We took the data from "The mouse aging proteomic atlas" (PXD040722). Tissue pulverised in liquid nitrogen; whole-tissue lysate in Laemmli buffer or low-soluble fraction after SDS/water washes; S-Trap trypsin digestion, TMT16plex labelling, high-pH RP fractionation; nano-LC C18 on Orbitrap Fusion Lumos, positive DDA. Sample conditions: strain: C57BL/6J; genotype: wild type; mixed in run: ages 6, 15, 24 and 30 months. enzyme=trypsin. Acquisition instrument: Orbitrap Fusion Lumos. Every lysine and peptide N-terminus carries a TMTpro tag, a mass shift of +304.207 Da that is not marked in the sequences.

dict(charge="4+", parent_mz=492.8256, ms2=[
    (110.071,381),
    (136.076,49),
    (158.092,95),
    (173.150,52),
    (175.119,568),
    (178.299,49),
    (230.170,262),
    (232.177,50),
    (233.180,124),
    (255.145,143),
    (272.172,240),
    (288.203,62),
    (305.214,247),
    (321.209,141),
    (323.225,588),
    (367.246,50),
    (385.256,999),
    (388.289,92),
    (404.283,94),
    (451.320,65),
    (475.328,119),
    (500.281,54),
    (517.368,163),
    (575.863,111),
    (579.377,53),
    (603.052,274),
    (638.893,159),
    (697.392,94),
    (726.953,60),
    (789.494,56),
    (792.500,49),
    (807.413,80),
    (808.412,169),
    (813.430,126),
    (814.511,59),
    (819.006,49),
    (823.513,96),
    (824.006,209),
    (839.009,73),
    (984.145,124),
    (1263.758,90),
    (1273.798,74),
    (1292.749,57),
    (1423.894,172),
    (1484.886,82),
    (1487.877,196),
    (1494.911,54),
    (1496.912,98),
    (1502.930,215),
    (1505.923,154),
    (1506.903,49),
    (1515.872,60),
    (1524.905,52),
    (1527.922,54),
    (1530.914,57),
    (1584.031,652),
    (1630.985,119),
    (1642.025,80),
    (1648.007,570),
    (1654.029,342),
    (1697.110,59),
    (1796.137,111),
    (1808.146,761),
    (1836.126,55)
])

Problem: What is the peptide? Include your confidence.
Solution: SKVLKDLPR
Estimated probability: 98%

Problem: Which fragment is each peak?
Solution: 385.256 y3; 1584.031 b6; 175.119 y1; 305.214 tag ion; 272.172 y2; 255.145 y2-NH3; 158.092 y1-NH3; 1697.110 b7; 500.281 y4; 367.246 y3-H2O